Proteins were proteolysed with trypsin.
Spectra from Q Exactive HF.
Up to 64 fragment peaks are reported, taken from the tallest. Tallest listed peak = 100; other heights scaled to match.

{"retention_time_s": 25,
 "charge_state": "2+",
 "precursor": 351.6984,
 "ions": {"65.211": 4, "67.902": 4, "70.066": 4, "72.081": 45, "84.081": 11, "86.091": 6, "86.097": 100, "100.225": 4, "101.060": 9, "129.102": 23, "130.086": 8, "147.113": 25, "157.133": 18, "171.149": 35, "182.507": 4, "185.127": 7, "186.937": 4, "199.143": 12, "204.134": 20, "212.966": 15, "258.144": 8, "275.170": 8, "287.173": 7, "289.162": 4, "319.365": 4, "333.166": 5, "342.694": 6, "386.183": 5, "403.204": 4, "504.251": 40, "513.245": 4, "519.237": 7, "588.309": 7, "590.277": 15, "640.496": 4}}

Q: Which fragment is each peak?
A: 289.162: y3 +GGR, 403.204: y4 +N, 504.251: y5 +T, 199.143: b2 +VV, 386.183: y4-NH3, 171.149: a2, 342.694: precursor-H2O++, 72.081: V immonium

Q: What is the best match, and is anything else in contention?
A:
1. VVTNGGR (fairly confident)